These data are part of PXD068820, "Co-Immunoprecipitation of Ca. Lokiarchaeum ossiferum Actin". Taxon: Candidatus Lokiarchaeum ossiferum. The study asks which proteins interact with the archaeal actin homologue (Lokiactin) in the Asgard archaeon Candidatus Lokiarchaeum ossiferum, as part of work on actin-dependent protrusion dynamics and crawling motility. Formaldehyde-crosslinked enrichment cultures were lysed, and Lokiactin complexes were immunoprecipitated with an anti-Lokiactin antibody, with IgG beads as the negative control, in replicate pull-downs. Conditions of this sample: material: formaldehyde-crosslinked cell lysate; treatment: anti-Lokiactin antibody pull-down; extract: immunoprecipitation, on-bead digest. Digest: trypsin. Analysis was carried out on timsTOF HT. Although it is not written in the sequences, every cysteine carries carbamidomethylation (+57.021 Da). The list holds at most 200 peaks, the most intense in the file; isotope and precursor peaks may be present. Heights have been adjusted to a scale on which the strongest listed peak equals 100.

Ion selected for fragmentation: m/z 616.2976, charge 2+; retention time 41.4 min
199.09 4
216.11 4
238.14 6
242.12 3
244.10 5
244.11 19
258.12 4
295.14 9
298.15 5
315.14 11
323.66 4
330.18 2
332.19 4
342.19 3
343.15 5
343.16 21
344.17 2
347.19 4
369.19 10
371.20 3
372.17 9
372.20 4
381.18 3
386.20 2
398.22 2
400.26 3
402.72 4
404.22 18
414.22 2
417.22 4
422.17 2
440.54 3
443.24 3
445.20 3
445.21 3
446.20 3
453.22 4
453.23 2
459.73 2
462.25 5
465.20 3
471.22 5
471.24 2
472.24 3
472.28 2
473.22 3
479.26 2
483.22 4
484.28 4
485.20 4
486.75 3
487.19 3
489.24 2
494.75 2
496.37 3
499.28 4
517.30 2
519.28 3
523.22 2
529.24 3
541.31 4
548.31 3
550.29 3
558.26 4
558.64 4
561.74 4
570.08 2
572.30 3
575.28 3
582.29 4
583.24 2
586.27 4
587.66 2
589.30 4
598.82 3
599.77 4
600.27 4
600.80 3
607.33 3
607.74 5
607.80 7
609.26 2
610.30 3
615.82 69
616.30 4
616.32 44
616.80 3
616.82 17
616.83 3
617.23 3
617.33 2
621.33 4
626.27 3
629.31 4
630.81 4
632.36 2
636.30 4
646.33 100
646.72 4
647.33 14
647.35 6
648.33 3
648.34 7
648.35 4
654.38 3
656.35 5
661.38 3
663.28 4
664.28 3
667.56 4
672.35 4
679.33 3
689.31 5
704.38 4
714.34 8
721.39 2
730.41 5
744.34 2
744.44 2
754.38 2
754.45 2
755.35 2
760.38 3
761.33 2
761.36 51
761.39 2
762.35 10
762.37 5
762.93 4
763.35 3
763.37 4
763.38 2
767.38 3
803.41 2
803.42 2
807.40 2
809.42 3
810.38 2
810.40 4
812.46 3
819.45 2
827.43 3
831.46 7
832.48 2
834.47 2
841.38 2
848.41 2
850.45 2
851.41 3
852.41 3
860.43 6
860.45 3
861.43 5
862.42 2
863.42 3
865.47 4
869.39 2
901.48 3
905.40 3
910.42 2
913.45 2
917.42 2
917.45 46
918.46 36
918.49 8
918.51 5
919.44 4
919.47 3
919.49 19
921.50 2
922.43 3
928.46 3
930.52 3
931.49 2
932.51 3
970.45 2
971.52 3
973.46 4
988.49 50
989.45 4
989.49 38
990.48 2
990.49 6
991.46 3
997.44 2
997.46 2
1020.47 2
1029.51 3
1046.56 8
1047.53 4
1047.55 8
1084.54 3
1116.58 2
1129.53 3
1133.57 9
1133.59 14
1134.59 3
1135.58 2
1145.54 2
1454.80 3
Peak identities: y4 (462.25), y6 (646.33), y7 (761.36), y7++ (381.18), y8 (860.43), y9 (917.45), y10 (988.49), y10++ (494.75), b2 (244.11), b3 (315.14), b4 (372.17), b5 (471.24), b6 (586.27), y6-NH3 (629.31), y7-NH3 (744.34), b5-H2O (453.22), b9-H2O (851.41), a2 (216.11), a4 (344.17), a5 (443.24), precursor-NH3++ (607.80), precursor++ (616.30), int WAGV (414.22), precursor++ iso1 (616.80), y6 iso1 (647.33), y6 iso2 (648.34), y8 iso1 (861.43), y9 iso1 (918.46), y10 iso1 (989.49), y10 iso2 (990.49)
Proposed peptide: GWAGVDPSVMGR
Reliability: high
Elemental formula: C53H82N16O16S | Precursor error: -0.7 ppm | Intensity explained: 38% | Cleavage: one end was not made by the enzyme